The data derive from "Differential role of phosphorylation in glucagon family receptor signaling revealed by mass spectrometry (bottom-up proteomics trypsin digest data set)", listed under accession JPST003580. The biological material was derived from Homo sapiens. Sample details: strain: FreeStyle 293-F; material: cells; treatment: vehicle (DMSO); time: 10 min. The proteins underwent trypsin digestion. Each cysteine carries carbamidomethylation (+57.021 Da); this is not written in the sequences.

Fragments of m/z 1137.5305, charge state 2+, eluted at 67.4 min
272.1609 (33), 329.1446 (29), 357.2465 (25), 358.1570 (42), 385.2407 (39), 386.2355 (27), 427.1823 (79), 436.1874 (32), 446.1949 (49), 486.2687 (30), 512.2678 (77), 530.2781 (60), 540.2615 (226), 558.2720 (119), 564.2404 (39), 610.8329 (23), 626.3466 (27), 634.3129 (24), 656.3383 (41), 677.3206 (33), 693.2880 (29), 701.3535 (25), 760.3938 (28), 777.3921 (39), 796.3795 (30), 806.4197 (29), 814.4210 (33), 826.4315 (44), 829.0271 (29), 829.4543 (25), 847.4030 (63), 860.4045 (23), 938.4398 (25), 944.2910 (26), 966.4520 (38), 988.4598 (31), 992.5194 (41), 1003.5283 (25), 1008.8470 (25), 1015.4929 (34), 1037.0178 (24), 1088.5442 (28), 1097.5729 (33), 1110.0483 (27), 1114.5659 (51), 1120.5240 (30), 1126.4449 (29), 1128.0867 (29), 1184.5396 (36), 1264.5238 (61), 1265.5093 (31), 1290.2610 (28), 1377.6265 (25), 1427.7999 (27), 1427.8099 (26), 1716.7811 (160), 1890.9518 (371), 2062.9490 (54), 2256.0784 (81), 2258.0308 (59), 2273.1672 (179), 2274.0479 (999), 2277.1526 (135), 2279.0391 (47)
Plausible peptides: {"EDLSLPELLDEEDVLQECK": "fairly high, 90%"}
Chemical formula: C96H156N22O39S
Monoisotopic mass: 2273.0621 Da
Share of listed intensity explained: 44%
Bonds covered: 6 of 18
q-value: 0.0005
From protein: Serine/threonine-protein phosphatase 6 regulatory subunit 1 (PPP6R1, Q9UPN7)
Protein positions: 20-38
Measured neutral mass: 2273.046 Da
Residues whose order the peaks leave open: E1-D2, S4-L5, P6-L9, D10-V14, Q16-K19
Marked peaks:
564.24,y4
677.32,y5
1264.52,y10
1716.78,y14
1015.49,y17++
358.16,b3
558.27,b5
427.18,b4-H2O
540.26,b5-H2O
992.52,b9-H2O
530.28,a5
2274.05,parent